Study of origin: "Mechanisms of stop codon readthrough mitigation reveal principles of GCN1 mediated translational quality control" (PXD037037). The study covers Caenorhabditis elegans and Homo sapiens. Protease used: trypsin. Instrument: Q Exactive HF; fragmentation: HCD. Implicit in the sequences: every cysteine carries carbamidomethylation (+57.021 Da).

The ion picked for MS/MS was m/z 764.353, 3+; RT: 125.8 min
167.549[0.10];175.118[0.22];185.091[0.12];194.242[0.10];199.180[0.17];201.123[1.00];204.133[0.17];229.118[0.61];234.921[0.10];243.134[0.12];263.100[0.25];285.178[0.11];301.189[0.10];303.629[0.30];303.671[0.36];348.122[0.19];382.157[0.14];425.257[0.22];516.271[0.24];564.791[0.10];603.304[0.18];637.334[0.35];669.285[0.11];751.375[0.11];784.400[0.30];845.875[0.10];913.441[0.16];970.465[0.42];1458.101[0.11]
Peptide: DLLEQM(ox)MAEMIGEFPDLHR [0.30] / DLLEQMMAEM(ox)IGEFPDLHR [0.30] / DLLEQMM(ox)AEMIGEFPDLHR [0.30]
Matched peaks, taking the likeliest candidate: [(175.12, "y1"), (201.12, "a2"), (229.12, "b2"), (425.26, "y3"), (637.33, "y5"), (784.40, "y6"), (913.44, "y7"), (970.47, "y8")]